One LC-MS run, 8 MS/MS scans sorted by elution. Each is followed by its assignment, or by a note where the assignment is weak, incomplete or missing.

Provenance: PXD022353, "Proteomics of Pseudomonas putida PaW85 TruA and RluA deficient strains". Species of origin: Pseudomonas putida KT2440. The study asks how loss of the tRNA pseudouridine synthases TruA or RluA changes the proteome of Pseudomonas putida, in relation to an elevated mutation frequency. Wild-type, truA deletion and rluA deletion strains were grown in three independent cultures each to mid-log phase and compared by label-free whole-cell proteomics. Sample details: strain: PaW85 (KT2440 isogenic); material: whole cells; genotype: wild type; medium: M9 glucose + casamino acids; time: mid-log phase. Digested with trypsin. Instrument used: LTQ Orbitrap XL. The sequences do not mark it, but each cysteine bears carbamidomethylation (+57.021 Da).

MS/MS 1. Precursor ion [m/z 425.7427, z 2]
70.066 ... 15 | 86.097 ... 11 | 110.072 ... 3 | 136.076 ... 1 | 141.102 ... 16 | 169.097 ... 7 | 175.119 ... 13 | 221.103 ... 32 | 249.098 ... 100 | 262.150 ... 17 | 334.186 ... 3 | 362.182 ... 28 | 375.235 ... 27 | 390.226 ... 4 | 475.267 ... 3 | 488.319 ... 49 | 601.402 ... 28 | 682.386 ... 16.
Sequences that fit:
- APHGIIDK	possible
Marked peaks: y6+ (682.386), a2+ (141.102), imm P (70.066), imm L/I (86.097), b2+ (169.097), y7++ (390.226), imm H (110.072)

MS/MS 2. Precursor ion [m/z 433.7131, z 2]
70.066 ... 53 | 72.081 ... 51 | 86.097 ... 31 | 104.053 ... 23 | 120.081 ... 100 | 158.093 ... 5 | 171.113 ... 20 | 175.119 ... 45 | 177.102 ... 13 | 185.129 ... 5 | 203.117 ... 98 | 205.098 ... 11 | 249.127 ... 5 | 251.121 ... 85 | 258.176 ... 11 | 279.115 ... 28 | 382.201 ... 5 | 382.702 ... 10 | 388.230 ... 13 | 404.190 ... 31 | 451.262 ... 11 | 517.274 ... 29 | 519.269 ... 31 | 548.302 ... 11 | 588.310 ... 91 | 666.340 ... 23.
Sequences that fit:
- FMALGGDR	probable
Calculated monoisotopic mass: 865.4116 Da
Protein's organism: Pseudomonas putida
Marked peaks: imm F (120.081), y6+ (588.310), a2+ (251.121), y1+ (175.119), y4+ (404.190), imm L/I (86.097), y5+ (517.274), b2+ (279.115), imm M (104.053), int(LG) (171.113), int(AL) (185.129), y1-NH3+ (158.093)

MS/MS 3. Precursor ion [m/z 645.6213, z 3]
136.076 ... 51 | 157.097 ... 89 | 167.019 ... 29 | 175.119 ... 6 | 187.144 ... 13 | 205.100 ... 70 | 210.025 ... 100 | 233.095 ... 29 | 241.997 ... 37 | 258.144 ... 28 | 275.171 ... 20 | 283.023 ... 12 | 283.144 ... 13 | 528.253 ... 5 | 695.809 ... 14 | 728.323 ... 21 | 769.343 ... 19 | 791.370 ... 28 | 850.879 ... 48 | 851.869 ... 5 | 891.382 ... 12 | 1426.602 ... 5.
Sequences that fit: no reliable match

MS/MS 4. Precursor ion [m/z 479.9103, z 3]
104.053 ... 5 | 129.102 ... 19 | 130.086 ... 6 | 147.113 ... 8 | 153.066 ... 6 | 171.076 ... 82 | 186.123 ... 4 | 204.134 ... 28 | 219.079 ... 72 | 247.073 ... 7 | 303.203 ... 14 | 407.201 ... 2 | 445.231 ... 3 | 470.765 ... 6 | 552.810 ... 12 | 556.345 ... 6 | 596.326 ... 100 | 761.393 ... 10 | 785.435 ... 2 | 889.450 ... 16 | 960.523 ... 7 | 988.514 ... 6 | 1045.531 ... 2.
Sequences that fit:
- DMSYRPSGIQVGK	probable
Calculated monoisotopic mass: 1436.7082 Da
Protein's organism: Pseudomonas putida
Marked peaks: y11++ (596.326), a2+ (219.079), y2+ (204.134), y1-H2O+ (129.102), y3+ (303.203), y10++ (552.810), y1+ (147.113), b2+ (247.073), y1-NH3+ (130.086), imm M (104.053), y2-H2O+ (186.123), int(SYR) (407.201)

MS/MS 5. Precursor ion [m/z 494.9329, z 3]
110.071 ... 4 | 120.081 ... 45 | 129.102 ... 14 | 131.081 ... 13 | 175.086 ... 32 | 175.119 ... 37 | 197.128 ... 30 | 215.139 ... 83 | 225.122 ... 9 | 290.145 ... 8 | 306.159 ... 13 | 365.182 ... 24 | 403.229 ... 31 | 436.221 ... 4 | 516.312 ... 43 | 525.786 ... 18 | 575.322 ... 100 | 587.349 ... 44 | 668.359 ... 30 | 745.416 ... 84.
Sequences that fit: no peptide assigned

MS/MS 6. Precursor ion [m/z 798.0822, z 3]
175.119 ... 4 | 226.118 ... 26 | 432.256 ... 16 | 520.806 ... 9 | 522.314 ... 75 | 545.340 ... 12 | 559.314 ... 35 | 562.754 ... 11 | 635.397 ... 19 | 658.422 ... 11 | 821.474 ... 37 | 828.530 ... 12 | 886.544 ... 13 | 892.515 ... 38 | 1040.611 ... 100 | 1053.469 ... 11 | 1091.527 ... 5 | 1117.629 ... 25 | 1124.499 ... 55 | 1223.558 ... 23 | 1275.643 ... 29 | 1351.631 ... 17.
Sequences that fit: unknown

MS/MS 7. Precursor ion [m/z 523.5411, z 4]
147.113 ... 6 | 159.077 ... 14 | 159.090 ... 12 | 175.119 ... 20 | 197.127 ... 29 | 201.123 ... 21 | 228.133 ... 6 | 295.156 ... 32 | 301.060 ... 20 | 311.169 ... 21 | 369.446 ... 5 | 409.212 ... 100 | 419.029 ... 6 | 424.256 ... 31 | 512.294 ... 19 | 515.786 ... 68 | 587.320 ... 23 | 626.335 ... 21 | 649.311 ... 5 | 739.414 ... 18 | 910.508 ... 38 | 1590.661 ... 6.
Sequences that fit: unknown

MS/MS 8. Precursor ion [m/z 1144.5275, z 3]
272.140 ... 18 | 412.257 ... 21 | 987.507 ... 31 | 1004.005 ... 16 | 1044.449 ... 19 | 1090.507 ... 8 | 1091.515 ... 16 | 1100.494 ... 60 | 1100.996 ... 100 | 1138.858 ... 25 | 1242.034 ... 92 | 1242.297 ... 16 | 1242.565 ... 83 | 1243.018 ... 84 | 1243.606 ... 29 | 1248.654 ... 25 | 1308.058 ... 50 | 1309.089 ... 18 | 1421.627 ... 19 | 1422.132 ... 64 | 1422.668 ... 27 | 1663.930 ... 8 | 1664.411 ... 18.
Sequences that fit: unidentified